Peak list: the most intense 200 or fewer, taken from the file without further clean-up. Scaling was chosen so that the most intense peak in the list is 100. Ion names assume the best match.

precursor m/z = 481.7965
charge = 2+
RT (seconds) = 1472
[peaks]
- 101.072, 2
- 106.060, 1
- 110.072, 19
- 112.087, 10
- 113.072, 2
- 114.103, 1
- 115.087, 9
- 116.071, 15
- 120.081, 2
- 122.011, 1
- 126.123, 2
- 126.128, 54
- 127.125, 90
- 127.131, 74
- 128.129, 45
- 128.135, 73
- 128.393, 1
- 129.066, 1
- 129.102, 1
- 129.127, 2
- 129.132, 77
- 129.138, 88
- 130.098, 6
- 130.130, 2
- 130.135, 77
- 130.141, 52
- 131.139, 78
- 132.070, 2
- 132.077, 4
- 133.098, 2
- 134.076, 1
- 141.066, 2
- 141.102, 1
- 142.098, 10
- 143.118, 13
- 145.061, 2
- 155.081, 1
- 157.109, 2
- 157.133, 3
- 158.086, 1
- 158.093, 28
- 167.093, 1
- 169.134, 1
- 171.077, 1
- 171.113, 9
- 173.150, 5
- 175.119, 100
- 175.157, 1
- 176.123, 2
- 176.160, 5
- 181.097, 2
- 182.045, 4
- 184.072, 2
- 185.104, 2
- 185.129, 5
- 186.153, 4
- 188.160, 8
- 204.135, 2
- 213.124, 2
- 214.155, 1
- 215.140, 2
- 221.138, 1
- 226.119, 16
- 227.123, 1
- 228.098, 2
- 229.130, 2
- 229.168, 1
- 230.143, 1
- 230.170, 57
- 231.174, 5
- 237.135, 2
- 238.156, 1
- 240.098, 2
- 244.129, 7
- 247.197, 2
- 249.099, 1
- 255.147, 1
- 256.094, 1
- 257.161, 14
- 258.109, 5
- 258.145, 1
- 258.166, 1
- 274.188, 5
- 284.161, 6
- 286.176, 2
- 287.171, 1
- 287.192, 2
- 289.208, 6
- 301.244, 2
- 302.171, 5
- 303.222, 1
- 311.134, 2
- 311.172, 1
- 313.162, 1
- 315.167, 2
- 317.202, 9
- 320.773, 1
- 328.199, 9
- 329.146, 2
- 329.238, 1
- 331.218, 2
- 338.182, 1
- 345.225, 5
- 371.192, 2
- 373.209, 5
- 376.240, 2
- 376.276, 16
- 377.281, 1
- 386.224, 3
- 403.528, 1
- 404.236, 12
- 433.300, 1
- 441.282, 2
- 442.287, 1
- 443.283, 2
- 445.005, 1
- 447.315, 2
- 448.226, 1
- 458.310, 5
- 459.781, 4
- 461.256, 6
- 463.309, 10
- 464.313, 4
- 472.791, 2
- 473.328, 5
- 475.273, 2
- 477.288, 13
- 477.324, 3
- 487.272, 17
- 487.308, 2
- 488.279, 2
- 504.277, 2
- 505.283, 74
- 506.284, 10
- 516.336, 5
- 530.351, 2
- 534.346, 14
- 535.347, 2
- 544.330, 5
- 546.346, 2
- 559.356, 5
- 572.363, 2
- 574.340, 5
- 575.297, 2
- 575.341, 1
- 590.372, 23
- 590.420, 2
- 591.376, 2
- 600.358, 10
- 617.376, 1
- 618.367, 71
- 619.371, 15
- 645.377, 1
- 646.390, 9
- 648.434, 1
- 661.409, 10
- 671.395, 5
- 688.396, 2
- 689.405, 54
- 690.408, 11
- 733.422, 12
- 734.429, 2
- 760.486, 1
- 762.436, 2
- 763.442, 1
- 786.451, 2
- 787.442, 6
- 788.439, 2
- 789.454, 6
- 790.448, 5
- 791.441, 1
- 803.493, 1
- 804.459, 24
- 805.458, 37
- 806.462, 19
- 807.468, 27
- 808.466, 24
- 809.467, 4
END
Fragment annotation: 175.119 = y1 +R, 274.188 = y2 +V, 345.225 = y3 +A, 458.310 = y4 +L, 559.356 = y5 +T, 646.390 = y6 +S, 317.202 = b1 +[TMT6plex]-S, 404.236 = b2 +S, 505.283 = b3 +T, 618.367 = b4 +L, 689.405 = b5 +A, 157.109 = y1-H2O, 158.093 = y1-NH3, 257.161 = y2-NH3, 328.199 = y3-NH3, 441.282 = y4-NH3, 386.224 = b2-H2O, 487.272 = b3-H2O, 600.358 = b4-H2O, 671.395 = b5-H2O, 289.208 = a1, 376.240 = a2, 477.288 = a3, 590.372 = a4, 661.409 = a5, 472.791 = prec-H2O(2+), 143.118 = internal AV-CO, 157.133 = internal LA-CO, 171.113 = internal AV, 185.129 = internal LA, 215.140 = internal TL, 284.161 = internal STL-H2O, 286.176 = internal TLA, 302.171 = internal STL, 373.209 = internal STLA, 112.087 = imm. R-NH3, 230.170 = intact tag, 126.123 = reporter ion, 126.128 = reporter ion, 127.125 = reporter ion, 127.131 = reporter ion, 128.129 = reporter ion, 128.135 = reporter ion, 129.127 = reporter ion, 129.132 = reporter ion, 129.138 = reporter ion, 130.130 = reporter ion, 130.135 = reporter ion, 130.141 = reporter ion, 131.139 = reporter ion, 176.123 = y1 iso1, 231.174 = intact tag iso1, 258.166 = y2-NH3 iso1, 442.287 = y4-NH3 iso1, 488.279 = b3-H2O iso1, 506.284 = b3 iso1, 591.376 = a4 iso1, 619.371 = b4 iso1, 690.408 = b5 iso1
Peptide matches:
#1 [TMT6plex]-SSTLAVR: almost certain, 99%
Formula: C38[13C]4H76N11[15N]O13
Precursor error: +2.6 ppm
Intensity explained: 74%
Cleavages seen: 6 of 6
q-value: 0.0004
Protein's organism: Mus musculus
Observed mass: 961.578 Da
Order taken from the database: none

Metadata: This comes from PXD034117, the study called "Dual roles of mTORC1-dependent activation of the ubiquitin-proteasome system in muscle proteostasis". The material is from Mus musculus. Sample conditions: material: skeletal muscle. Enzymatic digestion was performed using trypsin. Acquisition instrument: Q Exactive HF.